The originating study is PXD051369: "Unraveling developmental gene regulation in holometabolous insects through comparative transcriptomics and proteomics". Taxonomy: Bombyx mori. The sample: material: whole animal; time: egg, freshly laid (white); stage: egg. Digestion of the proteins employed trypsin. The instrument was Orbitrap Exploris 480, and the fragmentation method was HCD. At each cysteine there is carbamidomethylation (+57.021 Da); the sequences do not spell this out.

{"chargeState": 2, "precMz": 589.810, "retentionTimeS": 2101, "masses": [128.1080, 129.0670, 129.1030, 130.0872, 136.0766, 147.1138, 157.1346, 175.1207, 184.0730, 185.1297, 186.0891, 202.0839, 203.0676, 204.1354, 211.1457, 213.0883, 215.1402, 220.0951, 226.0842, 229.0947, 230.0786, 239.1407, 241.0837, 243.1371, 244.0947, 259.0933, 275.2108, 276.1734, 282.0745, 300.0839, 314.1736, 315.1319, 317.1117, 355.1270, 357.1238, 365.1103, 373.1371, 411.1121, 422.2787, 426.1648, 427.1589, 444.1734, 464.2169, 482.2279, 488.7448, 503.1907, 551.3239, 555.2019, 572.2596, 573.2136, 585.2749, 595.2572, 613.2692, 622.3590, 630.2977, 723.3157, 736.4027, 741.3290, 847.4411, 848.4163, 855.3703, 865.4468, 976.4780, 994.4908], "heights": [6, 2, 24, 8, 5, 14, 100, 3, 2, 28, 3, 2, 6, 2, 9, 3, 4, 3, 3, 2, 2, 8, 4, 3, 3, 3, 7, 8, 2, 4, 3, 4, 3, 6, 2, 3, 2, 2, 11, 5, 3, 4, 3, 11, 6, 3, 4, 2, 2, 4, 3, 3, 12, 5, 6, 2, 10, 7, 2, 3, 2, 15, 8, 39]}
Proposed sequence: AIEENAEFKK
Est. probability: 99%
Formula: C52H83N13O18
Calculated mass: 1177.5979 Da
Explained intensity: 71%
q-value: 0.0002
Protein match: Serine hydroxymethyltransferase (692975, Q2F5L3)
Stretches of unproven order: A1-I2
Ion assignments:
a2 157.13
y8 994.49
b2 185.13
y1-H2O 129.10
y7 865.45
y1 147.11
y3 422.28
y6 736.40
y8-H2O 976.48
internal FK 276.17
y1-NH3 130.09
y2 275.21
internal EEN-H2O 355.13
y8-H2O++ 488.74
y5 622.36
y4 551.32
internal IE-CO 215.14
internal EENA 444.17
internal EE-H2O 241.08
internal ENA 315.13
b3 314.17
internal EN-H2O 226.08
internal EE 259.09
internal EN 244.09
y7-NH3 848.42
internal IE 243.14
internal NA 186.09
y7-H2O 847.44
internal EEN 373.14